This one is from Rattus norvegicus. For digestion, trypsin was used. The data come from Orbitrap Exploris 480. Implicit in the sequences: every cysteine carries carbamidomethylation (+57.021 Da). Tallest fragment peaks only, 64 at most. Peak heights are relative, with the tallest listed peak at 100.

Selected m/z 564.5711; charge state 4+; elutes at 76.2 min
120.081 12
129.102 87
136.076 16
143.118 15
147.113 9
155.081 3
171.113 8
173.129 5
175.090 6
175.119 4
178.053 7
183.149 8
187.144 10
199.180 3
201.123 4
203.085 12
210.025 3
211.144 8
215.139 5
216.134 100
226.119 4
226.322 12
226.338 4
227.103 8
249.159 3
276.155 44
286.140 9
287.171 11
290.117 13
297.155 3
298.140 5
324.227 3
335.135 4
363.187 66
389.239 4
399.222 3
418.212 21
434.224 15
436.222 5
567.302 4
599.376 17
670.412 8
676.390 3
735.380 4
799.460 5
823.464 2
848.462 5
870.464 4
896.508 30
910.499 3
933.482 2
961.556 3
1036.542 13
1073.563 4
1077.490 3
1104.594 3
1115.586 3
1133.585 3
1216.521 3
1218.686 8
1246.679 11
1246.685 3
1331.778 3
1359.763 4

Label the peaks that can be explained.
147.113 y1; 276.155 y2; 389.239 y3; 599.376 y5; 670.412 y6; 799.460 y7; 896.508 y8; 171.113 b2; 286.140 b3; 399.222 b4; 1036.542 b10; 1133.585 b11; 567.302 b11^2; 1246.679 b12; 1359.763 b13; 129.102 y1-H2O; 1115.586 b11-H2O; 143.118 a2; 1218.686 a12; 298.140 internal PEA; 324.227 internal PLL

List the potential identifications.
LGDLLKDHGSPLLPEAPLLEK (confident, 99%)

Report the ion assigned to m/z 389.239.
The peak at m/z 389.239 is the ion y3, which here means the last 3 residues (LEK), charge 1+.

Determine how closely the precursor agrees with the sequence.
The m/z should be 564.5716 in theory, so the error is -0.9 ppm.

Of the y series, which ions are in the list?
y1, y2, y3, y5, y6, y7 and y8.